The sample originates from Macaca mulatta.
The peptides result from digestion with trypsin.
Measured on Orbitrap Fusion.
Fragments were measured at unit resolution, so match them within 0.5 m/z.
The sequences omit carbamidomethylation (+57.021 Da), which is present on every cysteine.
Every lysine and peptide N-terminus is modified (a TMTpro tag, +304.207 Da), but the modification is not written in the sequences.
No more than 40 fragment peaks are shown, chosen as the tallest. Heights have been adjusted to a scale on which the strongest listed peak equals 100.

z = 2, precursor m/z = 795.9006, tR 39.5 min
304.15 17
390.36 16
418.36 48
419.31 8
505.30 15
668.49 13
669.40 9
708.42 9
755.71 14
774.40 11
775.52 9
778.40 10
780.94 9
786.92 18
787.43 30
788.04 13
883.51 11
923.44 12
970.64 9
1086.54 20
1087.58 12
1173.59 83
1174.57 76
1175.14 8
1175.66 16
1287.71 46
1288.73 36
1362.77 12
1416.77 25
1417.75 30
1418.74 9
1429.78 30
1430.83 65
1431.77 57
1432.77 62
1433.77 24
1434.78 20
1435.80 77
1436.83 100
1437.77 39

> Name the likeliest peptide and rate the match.
ISYQSSSTEER [high]

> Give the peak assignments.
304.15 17 y2
390.36 16 a1
418.36 48 b1
419.31 8 b1 isotope
505.30 15 b2
668.49 13 b3
669.40 9 n/a
708.42 9 y6
755.71 14 n/a
774.40 11 n/a
775.52 9 n/a
778.40 10 y7-NH3 or b4-H2O
780.94 9 n/a
786.92 18 parent-H2O^2+
787.43 30 n/a
788.04 13 n/a
883.51 11 b5
923.44 12 y8
970.64 9 b6
1086.54 20 y9
1087.58 12 y9 isotope
1173.59 83 y10
1174.57 76 y10 isotope
1175.14 8 n/a
1175.66 16 n/a
1287.71 46 b9
1288.73 36 b9 isotope
1362.77 12 n/a
1416.77 25 b10
1417.75 30 n/a
1418.74 9 n/a
1429.78 30 n/a
1430.83 65 n/a
1431.77 57 n/a
1432.77 62 n/a
1433.77 24 n/a
1434.78 20 n/a
1435.80 77 n/a
1436.83 100 n/a
1437.77 39 n/a

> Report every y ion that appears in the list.
y2, y6, y8, y9 and y10.